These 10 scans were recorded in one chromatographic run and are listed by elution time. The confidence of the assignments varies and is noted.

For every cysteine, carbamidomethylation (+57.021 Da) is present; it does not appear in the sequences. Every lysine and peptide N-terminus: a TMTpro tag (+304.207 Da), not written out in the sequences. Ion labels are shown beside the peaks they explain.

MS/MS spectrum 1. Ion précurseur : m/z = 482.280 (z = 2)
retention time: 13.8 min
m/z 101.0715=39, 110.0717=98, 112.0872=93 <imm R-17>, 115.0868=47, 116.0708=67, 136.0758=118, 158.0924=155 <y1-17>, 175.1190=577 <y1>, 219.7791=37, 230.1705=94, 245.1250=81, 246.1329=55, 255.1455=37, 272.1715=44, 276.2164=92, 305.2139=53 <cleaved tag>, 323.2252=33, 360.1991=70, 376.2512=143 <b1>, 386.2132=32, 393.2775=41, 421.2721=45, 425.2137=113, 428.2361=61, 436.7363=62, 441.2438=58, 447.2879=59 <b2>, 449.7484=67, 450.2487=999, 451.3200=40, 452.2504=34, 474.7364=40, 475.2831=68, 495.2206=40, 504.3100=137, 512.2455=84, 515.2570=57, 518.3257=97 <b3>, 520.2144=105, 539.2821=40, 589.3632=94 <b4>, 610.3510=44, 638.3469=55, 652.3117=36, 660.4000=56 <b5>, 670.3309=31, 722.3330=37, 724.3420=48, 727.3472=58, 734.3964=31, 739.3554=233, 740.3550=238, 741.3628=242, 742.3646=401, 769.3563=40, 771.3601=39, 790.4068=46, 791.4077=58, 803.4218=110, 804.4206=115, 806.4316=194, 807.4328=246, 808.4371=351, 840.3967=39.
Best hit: AAAAAER
Posterior probability: 85%

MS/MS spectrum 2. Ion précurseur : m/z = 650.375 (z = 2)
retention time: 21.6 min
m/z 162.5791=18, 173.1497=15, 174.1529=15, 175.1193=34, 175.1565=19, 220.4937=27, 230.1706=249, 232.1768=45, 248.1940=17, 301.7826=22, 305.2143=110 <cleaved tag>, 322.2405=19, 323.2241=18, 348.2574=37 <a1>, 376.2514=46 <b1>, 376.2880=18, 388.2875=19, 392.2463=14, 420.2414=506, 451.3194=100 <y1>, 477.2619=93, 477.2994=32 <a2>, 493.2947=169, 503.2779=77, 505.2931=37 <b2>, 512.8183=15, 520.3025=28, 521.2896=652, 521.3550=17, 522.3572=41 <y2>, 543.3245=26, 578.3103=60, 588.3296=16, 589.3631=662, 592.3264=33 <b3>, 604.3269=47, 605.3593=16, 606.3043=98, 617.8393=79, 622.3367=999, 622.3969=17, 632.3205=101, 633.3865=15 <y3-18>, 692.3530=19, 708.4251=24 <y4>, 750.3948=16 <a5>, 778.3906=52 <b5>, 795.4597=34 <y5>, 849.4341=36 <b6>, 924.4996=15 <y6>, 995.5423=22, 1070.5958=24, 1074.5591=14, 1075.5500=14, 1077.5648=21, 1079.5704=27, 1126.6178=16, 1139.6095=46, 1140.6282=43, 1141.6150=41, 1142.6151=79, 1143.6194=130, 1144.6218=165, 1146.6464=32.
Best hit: AESGEAK
Posterior probability: 65%

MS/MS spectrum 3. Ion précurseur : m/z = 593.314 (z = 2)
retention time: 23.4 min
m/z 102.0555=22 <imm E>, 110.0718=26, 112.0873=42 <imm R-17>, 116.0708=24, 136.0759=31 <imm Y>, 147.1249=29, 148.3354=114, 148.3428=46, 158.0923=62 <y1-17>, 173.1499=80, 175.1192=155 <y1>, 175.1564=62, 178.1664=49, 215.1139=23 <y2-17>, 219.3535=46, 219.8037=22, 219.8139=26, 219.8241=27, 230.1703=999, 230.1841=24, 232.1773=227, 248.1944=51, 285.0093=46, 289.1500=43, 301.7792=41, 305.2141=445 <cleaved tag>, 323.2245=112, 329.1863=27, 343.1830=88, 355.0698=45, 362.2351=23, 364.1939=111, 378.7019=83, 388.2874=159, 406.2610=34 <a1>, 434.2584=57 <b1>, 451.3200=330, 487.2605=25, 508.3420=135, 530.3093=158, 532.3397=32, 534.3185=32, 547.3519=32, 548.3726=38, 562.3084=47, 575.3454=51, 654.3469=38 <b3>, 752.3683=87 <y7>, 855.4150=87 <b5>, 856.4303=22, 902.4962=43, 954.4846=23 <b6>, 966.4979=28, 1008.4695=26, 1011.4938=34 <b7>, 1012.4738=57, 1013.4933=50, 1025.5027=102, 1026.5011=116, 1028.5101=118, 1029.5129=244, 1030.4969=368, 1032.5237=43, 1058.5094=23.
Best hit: EYGSNVGR
Posterior probability: 65%

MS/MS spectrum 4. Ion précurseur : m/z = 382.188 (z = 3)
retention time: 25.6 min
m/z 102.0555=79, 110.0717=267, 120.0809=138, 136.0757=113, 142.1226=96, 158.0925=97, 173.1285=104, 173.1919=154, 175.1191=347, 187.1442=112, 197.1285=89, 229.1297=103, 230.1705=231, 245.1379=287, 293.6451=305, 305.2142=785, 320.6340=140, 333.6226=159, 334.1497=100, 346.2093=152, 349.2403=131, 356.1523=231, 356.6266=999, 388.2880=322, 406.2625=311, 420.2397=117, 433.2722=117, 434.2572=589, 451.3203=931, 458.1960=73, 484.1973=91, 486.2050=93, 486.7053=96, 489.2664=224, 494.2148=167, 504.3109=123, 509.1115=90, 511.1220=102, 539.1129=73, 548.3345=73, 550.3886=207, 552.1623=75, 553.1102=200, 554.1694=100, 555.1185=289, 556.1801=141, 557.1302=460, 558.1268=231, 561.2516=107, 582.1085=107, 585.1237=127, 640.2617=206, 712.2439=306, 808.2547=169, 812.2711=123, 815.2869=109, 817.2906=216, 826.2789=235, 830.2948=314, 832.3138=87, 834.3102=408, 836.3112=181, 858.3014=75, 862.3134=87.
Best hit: no confident match

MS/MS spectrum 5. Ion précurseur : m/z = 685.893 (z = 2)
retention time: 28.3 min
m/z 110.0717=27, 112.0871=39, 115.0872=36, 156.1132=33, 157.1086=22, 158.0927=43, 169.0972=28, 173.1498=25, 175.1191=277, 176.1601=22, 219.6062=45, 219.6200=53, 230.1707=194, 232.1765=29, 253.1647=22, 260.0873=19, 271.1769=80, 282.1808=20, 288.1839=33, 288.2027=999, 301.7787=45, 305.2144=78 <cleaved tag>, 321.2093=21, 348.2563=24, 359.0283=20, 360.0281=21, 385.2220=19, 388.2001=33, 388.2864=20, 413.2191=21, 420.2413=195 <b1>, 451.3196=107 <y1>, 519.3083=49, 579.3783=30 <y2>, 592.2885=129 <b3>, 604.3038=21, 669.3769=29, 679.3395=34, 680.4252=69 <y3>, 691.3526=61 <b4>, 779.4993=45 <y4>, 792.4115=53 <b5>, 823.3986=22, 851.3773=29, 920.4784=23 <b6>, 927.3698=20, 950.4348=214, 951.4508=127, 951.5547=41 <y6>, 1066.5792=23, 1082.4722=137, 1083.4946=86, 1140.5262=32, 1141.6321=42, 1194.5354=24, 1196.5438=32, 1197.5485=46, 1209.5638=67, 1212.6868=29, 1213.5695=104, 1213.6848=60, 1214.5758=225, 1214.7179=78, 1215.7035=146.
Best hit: DGDVTQK
Posterior probability: 65%
Likely co-fragmented peptide: DVCSGGSDLR, 2+, precursor 685.34. Ions: y1 175.1191, y2 288.2027, b2 519.3083, y6 604.3038, b3 679.3395, b5 823.3986, y9 950.4348, b8 1082.4722

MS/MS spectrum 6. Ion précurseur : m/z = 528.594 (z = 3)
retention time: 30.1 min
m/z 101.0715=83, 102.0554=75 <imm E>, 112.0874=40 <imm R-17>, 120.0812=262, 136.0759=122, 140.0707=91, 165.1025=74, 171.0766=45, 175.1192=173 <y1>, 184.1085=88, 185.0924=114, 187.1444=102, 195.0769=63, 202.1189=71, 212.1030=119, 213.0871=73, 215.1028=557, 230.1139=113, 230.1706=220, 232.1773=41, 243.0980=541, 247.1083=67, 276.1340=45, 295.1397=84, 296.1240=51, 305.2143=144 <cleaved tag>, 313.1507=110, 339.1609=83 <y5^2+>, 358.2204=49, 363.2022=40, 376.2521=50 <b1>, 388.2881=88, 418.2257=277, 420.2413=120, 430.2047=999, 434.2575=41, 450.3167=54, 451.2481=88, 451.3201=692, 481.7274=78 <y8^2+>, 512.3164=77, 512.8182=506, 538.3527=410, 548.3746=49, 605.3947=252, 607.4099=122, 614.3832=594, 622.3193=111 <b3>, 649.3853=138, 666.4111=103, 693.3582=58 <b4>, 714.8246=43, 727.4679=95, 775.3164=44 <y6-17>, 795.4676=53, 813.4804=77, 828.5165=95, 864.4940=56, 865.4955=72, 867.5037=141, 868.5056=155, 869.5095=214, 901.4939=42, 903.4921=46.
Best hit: AMDAVDECGRR
Posterior probability: 50%

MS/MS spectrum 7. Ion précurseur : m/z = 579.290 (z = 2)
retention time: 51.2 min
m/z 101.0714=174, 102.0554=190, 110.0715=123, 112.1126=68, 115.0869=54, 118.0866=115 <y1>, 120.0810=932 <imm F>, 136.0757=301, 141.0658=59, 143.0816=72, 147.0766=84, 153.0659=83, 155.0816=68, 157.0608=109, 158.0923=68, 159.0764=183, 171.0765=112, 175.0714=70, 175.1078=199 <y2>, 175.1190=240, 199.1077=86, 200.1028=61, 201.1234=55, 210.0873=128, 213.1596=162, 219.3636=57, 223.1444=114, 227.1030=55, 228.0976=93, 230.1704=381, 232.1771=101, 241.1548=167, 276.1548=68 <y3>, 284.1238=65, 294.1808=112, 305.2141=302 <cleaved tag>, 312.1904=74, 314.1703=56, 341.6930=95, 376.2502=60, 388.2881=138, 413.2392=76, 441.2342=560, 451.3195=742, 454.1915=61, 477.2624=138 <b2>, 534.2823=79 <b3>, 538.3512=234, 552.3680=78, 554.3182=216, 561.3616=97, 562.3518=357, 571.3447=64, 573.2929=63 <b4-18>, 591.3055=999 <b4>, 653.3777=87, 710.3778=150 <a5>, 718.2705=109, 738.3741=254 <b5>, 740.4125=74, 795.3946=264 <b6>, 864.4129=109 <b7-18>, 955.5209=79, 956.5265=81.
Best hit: GDGGFGSTGV
Posterior probability: 95%

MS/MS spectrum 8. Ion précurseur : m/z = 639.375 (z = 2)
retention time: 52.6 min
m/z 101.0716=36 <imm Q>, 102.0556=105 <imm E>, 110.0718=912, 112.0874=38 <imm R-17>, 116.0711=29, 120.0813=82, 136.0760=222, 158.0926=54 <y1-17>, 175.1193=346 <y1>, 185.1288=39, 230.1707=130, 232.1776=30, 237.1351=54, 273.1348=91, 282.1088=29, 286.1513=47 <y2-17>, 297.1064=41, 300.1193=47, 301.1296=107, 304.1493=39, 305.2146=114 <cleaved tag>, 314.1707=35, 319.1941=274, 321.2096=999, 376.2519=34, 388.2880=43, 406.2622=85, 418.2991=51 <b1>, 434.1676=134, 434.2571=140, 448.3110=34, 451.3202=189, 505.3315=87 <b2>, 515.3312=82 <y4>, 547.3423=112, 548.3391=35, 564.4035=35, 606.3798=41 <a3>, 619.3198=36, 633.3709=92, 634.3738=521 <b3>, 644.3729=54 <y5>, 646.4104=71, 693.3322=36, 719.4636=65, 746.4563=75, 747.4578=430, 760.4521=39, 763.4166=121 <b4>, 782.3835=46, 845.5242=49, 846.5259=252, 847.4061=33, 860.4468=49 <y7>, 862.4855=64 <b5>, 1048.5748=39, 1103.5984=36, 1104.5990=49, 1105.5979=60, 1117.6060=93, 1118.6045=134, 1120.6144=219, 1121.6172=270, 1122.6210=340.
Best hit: LSEEVLQR
Posterior probability: 85%

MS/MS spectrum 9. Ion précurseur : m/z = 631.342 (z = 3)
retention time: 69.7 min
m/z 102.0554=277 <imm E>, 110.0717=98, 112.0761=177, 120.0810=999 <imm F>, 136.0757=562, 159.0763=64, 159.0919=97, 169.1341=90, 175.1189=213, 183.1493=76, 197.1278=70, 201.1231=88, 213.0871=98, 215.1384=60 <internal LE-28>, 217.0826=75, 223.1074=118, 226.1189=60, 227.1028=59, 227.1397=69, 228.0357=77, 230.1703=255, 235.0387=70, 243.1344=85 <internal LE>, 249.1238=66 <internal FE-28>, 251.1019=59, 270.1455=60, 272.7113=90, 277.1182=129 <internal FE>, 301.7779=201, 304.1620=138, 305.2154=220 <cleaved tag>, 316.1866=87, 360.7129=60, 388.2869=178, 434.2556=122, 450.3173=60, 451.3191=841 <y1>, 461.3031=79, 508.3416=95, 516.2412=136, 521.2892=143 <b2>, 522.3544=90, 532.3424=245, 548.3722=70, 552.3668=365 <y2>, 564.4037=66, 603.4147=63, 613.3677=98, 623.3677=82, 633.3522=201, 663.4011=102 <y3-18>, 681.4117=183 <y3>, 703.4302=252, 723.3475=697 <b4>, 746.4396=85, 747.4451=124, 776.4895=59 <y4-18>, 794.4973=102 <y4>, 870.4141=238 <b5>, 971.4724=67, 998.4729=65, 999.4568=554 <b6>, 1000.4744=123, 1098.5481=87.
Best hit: TDSDFEVLETK
Posterior probability: 99%

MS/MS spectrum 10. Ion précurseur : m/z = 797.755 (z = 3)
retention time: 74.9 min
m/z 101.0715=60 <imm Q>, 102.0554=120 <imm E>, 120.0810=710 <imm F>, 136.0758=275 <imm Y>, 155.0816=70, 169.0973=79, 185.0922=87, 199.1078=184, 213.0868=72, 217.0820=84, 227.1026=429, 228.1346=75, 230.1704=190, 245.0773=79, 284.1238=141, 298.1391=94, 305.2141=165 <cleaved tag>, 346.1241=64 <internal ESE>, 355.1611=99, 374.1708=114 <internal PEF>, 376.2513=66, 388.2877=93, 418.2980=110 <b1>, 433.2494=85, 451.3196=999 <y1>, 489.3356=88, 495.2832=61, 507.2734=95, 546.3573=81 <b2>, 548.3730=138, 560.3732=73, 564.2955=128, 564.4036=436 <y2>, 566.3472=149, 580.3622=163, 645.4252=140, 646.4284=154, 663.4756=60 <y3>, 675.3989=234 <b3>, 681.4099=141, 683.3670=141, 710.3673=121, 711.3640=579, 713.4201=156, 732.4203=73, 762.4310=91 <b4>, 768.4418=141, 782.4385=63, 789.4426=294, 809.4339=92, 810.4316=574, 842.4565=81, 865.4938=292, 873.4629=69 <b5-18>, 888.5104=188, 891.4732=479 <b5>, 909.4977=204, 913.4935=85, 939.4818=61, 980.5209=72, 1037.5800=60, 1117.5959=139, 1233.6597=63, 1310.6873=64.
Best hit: LQESEPEFYADDVIK
Posterior probability: 95%
Likely co-fragmented peptide: SDGFVVQTGDPEGPAEGFIDPSTEK, 4+, precursor 797.65. Ions: b2 507.2734, b3 564.2955, y2 580.3622, y3 681.4099, b4 711.3640, y4 768.4418, b5 810.4316, y5 865.4938, b6 909.4977, y6 980.5209

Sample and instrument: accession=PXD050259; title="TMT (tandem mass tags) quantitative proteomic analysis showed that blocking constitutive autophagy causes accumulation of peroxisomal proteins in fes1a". Taxon: Arabidopsis thaliana. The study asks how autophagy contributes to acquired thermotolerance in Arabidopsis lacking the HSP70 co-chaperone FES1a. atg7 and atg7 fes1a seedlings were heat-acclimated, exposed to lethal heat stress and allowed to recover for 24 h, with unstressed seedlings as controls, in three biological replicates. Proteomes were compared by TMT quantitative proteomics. Sample conditions: material: seedlings; medium: MS solid medium. Cleavage enzyme: trypsin. Mass spectrometer: Q Exactive HF. Fragmentation method: HCD.